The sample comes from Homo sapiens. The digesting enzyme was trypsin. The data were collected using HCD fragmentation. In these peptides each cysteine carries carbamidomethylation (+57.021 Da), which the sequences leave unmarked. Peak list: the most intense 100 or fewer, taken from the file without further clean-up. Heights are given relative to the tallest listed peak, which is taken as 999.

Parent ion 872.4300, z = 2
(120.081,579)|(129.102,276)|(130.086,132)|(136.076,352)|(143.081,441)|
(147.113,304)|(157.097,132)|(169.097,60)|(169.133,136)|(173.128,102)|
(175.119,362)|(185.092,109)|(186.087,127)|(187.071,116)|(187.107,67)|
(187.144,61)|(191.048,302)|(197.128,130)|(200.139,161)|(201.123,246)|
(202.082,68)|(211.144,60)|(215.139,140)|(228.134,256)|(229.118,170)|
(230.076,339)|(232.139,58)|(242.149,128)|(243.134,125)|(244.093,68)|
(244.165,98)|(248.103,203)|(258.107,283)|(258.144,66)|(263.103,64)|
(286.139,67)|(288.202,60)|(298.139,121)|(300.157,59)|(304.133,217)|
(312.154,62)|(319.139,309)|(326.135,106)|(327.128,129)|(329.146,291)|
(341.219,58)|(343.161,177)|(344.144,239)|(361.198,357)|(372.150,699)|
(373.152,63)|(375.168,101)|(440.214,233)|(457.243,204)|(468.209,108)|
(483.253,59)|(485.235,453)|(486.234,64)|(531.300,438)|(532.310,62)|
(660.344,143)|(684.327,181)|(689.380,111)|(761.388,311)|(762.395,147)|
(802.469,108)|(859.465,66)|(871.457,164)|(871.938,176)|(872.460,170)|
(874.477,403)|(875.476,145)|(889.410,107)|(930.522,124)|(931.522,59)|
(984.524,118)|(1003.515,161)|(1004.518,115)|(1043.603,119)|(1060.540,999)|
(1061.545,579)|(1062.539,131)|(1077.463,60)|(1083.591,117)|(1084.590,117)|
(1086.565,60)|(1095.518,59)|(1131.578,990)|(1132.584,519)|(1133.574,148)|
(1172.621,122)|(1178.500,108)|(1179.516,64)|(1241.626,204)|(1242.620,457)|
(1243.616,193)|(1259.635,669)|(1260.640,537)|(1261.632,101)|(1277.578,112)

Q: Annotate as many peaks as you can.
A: [(1060.540, "y(9)"), (1131.578, "y(10)"), (372.150, "b(3)"), (1259.635, "y(11)"), (1061.545, "y(9) iso1"), (1260.640, "y(11) iso1"), (1132.584, "y(10) iso1"), (1242.620, "y(11)-NH3"), (485.235, "b(4)"), (143.081, "b(1)"), (531.300, "y(4)"), (874.477, "y(7)"), (175.119, "y(1)"), (361.198, "y(2)"), (230.076, "int. DN"), (761.388, "y(6)"), (258.107, "b(2)"), (228.134, "int. NI"), (457.243, "a(4)"), (1241.626, "y(11)-H2O"), (1243.616, "y(11)-NH3 iso1"), (684.327, "b(6)"), (343.161, "int. DNI"), (200.139, "int. NI-CO"), (1003.515, "y(8)"), (762.395, "y(6) iso1"), (875.476, "y(7) iso1"), (660.344, "y(5)"), (215.139, "int. LT"), (1062.539, "y(9) iso2"), (197.128, "int. LT-H2O"), (242.149, "int. IQ"), (243.134, "int. EL"), (187.071, "int. GE"), (1004.518, "y(8) iso1"), (468.209, "b(4)-NH3"), (1261.632, "y(11) iso2"), (202.082, "int. DN-CO"), (486.234, "int. EGIW"), (373.152, "b(3) iso1"), (187.144, "int. LT-CO"), (300.157, "int. GEL")]

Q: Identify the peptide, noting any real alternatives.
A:
#1 [+43.0058]-VDNIQAGELTEGIWR: 0.99

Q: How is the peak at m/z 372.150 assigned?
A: m/z 372.150 is labelled b(3), which refers to the first 3 residues (VDN), charge 1+.

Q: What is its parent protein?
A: FACT complex subunit SSRP1 (SSRP1, Q08945), residues 40 to 54.